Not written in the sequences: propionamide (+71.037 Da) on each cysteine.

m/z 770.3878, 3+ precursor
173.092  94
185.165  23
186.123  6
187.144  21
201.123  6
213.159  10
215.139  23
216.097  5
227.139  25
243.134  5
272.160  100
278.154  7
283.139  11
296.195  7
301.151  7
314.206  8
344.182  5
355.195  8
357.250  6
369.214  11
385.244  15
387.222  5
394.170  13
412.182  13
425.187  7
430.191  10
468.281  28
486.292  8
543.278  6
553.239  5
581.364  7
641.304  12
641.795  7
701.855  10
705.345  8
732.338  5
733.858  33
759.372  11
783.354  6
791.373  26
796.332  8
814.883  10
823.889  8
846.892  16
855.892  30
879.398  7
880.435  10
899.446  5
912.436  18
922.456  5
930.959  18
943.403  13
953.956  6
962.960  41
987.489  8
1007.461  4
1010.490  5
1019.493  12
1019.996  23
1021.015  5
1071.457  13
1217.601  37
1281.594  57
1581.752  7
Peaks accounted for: 278.154 -> y2; 425.187 -> y3; 796.332 -> y6; 943.403 -> y7; 1071.457 -> y8; 1281.594 -> y10; 641.304 -> y10++; 705.345 -> y11++; 733.858 -> y12++; 1581.752 -> y13; 791.373 -> y13++; 855.892 -> y14++; 912.436 -> y15++; 962.960 -> y16++; 1019.493 -> y17++; 173.092 -> b2; 272.160 -> b3; 385.244 -> b4; 486.292 -> b5; 732.338 -> y6-CH4SO; 879.398 -> y7-CH4SO; 1007.461 -> y8-CH4SO; 1217.601 -> y10-CH4SO; 701.855 -> y12-CH4SO++; 759.372 -> y13-CH4SO++; 823.889 -> y14-CH4SO++; 846.892 -> y14-H2O++; 880.435 -> y15-CH4SO++; 930.959 -> y16-CH4SO++; 953.956 -> y16-H2O++; 1010.490 -> y17-H2O++; 468.281 -> b5-H2O; 581.364 -> b6-H2O; 357.250 -> a4; 185.165 -> VI-CO internal; 186.123 -> GK internal; 187.144 -> IT-CO internal; 213.159 -> VI internal; 215.139 -> IT internal; 243.134 -> IE internal; 296.195 -> VIT-H2O internal; 301.151 -> N(+0.98)GK internal; 314.206 -> VIT internal; 344.182 -> TIE internal; 430.191 -> EN(+0.98)GK internal; 1019.996 -> y17++ iso1
Top hit: TAVITIEN(+0.98)GKPIQFNEQM(+15.99)MK (strong, 90%); else TAVITIEN(+0.98)GKPIQFNEQMM(+15.99)K (very weak, 5%)
The site of the modification is ambiguous.
Modifications: deamidation on N8 and oxidation on M18; Elemental formula: C100H165N25O33S2; Calculated monoisotopic mass: 2308.1443 Da; Error: -1.2 ppm; Backbone bonds with an ion: 14 of 19; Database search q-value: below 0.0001; Protein: Kynurenine/alpha-aminoadipate aminotransferase, mitochondrial (AADAT, Q5E9N4); Order not fixed by the main ion series: T1-A2, P11-I12, N15-Q17, M19-K20

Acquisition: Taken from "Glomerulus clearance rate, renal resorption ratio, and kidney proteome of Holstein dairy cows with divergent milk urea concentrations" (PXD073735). The biological source of the sample is Bos taurus. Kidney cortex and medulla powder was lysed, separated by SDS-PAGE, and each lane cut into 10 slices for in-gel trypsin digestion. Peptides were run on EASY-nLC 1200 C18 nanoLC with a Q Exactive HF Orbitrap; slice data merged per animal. Enzyme used for proteolysis: trypsin. The measurements were made on Q Exactive HF.